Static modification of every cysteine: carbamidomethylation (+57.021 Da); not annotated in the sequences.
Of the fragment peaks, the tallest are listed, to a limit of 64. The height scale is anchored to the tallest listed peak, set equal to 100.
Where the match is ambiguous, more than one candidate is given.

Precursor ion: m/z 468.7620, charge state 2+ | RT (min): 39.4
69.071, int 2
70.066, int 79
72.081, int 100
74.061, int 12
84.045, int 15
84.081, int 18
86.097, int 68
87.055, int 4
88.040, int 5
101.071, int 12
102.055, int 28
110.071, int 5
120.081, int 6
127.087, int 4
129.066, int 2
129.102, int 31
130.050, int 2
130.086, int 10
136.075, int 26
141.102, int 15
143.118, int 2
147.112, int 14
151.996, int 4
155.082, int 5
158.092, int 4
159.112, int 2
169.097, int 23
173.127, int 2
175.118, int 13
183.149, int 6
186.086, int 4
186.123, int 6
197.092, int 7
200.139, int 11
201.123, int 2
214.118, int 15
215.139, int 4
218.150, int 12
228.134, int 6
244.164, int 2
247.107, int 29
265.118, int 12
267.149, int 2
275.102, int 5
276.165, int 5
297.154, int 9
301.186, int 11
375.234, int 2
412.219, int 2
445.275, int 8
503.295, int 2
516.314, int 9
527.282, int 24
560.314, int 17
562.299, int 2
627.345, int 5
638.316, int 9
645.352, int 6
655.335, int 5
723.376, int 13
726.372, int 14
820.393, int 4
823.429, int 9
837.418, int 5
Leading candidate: IPAQPEGPK
Reliability: 99%
Mods: none; Intensity explained: 46%; Bond coverage: 7 of 8; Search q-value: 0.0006; Neutral mass: 935.509 Da; Residues the ladder does not order: P5-E6
Assignments: 70.066 [imm. P] | 86.097 [imm. L/I] | 129.102 [y1-H2O] | 102.055 [imm. E] | 527.282 [y5] | 84.081 [imm. K-NH3] | 84.045 [imm. E-H2O] | 147.112 [y1] | 726.372 [y7] | 101.071 [imm. Q] | 301.186 [y3] | 130.086 [y1-NH3] | 297.154 [PAQ internal] | 823.429 [y8] | 638.316 [y6-NH3] | 183.149 [a2] | 655.335 [y6] | 244.164 [y2] | 412.219 [y8^2]

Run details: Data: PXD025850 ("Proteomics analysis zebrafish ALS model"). The sample is from Danio rerio. The digesting enzyme was trypsin. These spectra were measured on Q Exactive.